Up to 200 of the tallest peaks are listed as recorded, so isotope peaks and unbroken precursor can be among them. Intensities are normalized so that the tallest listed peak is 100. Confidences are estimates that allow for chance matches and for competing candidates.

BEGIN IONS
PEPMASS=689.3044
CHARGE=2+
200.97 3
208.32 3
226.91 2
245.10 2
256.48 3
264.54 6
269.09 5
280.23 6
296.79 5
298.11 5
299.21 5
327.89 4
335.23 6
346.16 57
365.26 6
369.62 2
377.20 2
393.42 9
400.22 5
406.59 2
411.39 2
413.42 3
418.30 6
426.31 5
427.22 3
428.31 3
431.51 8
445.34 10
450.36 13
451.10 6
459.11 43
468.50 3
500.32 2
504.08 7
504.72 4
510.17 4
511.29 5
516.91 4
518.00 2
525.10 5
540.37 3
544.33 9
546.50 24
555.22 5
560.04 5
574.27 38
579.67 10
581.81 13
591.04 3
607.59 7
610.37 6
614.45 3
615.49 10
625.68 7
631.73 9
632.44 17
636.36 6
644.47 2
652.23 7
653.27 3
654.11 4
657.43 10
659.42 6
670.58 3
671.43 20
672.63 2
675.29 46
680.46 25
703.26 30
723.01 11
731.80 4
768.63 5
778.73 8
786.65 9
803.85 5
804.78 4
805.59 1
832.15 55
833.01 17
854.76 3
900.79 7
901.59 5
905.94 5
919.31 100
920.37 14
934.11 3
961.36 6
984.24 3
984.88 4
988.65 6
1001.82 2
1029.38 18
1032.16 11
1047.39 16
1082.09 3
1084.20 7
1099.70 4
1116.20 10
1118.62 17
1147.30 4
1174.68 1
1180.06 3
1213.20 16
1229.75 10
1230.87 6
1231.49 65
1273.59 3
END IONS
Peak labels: 574.27 y5, 703.26 y6, 832.15 y7, 631.73 y11^2, 346.16 b3, 459.11 b4, 675.29 b6, 1047.39 b9, 1118.62 b10, 1231.49 b11, 1029.38 b9-H2O, 919.31 y8 or b8, 680.46 precursor-H2O^2, 833.01 y7 M+1
Proposed sequence: DDDLSEEDQALK - 99%
PTMs: none
Chemical formula: C55H88N14O27
Precursor mass error: -0.1 ppm
Intensity explained: 50%
Cleavages seen: 9 of 11
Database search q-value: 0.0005
Neutral mass: 1376.594 Da
Stretches of unproven order: D8-Q9

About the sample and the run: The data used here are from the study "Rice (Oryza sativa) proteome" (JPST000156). Organism: Oryza sativa. Conditions of this sample: material: undifferentiated cultured cells; extract: tryptic digest; fraction: SCX fraction 1. The digest was prepared with trypsin. These spectra were measured on LTQ Orbitrap. Fragments were measured at unit resolution, so match them within 0.5 m/z.